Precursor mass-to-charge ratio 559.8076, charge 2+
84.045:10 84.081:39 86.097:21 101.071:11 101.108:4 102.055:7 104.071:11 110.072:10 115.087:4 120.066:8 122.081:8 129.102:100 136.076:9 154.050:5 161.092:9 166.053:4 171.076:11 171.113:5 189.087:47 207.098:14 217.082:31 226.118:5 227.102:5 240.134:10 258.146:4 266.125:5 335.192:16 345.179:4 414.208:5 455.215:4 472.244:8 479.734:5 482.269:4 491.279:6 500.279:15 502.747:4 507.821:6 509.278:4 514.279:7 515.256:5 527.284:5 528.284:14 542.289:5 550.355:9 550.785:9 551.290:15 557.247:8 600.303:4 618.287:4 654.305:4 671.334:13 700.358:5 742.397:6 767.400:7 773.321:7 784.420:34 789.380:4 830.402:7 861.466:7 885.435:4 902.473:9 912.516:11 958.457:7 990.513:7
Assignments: [(120.07, "y_1 +T"), (207.10, "y_2 +S"), (335.19, "y_3 +K"), (861.47, "y_8"), (990.51, "y_9 +E"), (258.15, "b_2 +KE"), (472.24, "b_4 +VD"), (600.30, "b_5 +Q"), (671.33, "b_6 +A"), (784.42, "b_7 +I"), (912.52, "b_8 +K"), (500.28, "b_9++ +S"), (102.06, "y_1-H2O"), (189.09, "y_2-H2O"), (240.13, "b_2-H2O"), (455.22, "b_4-NH3"), (654.31, "b_6-NH3"), (767.40, "b_7-NH3"), (491.28, "b_9-H2O++"), (101.11, "a_1"), (551.29, "prec-NH3++"), (84.05, "imm E-H2O"), (84.08, "imm K-NH3"), (86.10, "imm L/I"), (101.07, "imm Q")]
Best candidate: KEVDQAIKST [99%]
Formula: C47H83N13O18
Theoretical neutral mass: 1117.5979 Da
Mass error: +2.5 ppm
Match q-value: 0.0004
Protein match: Thioredoxin-like protein 4B (TXNL4B, Q9NX01)
Residues: 12-21
Taxon: Homo sapiens
Order not shown by the fragments: V3-D4

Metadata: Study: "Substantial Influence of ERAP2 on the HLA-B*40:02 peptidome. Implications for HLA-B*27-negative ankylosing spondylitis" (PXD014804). Taxonomy: Homo sapiens. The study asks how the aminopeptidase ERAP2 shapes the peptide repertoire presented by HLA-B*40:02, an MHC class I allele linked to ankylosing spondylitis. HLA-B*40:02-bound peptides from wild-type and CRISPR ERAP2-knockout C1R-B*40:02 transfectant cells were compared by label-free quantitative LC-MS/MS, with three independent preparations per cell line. Recorded for this sample: strain: HMy2.C1R transfected with HLA-B*40:02; material: B lymphoblastoid cells; extract: HLA class I-bound peptides (W6/32 immunoaffinity, acid elution). Which protease was used? None; the peptides were measured undigested. Setup: Q Exactive, HCD.